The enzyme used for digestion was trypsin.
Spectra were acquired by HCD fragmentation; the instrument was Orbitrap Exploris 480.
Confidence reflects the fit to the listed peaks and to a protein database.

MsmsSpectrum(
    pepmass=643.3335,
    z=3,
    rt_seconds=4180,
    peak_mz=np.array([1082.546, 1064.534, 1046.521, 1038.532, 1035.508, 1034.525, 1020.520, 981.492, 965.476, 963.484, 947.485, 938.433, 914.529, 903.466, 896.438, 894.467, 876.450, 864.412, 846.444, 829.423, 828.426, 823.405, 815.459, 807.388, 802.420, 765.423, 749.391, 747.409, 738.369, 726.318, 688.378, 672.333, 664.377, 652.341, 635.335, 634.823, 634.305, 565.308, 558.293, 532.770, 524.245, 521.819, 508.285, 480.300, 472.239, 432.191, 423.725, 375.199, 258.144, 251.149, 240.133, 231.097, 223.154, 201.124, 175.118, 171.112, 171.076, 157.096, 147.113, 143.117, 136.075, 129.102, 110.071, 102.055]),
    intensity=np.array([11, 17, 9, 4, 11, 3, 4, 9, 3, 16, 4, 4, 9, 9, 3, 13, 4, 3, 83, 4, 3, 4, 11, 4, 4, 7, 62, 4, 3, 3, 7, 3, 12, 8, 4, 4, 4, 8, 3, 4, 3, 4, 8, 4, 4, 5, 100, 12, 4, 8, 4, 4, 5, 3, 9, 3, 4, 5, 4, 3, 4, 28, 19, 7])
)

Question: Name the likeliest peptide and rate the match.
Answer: GVTLHGVTESTPPSNYIR
Certainty: 0.99
Other possibilities: nothing close

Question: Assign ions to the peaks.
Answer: 102.055 is Imm-E, 110.071 is Imm-H, 129.102 is a2, 136.075 is Imm-Y, 157.096 is b2, 175.118 is y1, 201.124 is int VT, 223.154 is int LH-CO, 231.097 is int TE, 240.133 is b3-H2O, 251.149 is int LH, 258.144 is b3, 375.199 is y6 2+, 423.725 is y7 2+, 508.285 is b5, 532.770 is b11-H2O 2+, 565.308 is b6, 652.341 is y5, 664.377 is b7, 672.333 is int PPSNYI, 747.409 is b8-H2O, 749.391 is y6, 765.423 is b8, 828.426 is y7-H2O, 829.423 is y7-NH3, 846.444 is y7, 876.450 is b9-H2O, 894.467 is b9, 947.485 is y8, 963.484 is b10-H2O, 981.492 is b10, 1034.525 is y9, 1064.534 is b11-H2O, 1082.546 is b11
Looks chimeric with: HM(+15.99)GLVGDHYTNPMTLAR, charge 3, m/z 643.64; its peaks: 688.378 is y6, 726.318 is b7, 802.420 is y7, 903.466 is y8